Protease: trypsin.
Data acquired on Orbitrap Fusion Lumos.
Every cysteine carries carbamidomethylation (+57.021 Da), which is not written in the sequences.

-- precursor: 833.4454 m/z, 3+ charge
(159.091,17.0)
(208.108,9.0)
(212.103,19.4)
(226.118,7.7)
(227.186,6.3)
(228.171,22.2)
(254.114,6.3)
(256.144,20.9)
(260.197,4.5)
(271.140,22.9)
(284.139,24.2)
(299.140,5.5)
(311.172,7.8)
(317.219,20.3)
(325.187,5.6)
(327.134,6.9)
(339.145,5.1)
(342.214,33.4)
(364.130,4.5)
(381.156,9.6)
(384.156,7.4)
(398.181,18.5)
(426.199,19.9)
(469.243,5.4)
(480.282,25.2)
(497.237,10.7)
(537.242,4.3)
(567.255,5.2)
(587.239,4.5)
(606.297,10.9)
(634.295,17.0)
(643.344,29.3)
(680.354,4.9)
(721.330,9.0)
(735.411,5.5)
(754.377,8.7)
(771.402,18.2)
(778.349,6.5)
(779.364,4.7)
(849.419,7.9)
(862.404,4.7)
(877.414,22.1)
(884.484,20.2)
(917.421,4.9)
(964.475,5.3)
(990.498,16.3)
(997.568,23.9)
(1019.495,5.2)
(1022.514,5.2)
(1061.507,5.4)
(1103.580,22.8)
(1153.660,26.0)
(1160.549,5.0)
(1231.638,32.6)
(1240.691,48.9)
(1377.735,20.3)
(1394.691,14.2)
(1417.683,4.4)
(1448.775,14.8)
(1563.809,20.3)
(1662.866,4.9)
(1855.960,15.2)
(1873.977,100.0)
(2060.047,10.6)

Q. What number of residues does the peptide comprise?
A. The peptide has 22 residues.

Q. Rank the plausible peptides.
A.
1) VKNPWPNVDAHSGVLLQYYGLK - secure, 99%

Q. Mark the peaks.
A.
159.091	W immonium
212.103	internal-NP
228.171	b2
256.144	internal-PW-28
260.197	y2
284.139	internal-PW
299.140	internal-YY-28
311.172	internal-PNV
317.219	y3
325.187	b3-17
327.134	internal-YY
342.214	b3
384.156	internal-YYG
398.181	internal-NPW
426.199	internal-PNVD
480.282	y4
497.237	internal-YYGL
634.295	internal-PNVDAH
643.344	y5
754.377	y6-17
771.402	y6
884.484	y7
997.568	y8
1153.660	y10
1240.691	y11
1377.735	y12
1448.775	y13
1563.809	y14
1662.866	y15
1855.960	b17
1873.977	y17
2060.047	y18

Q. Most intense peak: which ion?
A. The peak at m/z 1873.977 is the ion y17, which here means the last 17 residues (PNVDAHSGVLLQYYGLK), charge 1+.

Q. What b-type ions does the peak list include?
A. b2, b3 and b17.

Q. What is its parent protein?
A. Citrate synthase (g.47392, A0A1B6ERI7, Cuerna arida), residues 416 to 437; number of other genes with the same peptide: 1.

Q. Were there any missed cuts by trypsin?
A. Yes, 1: after K2.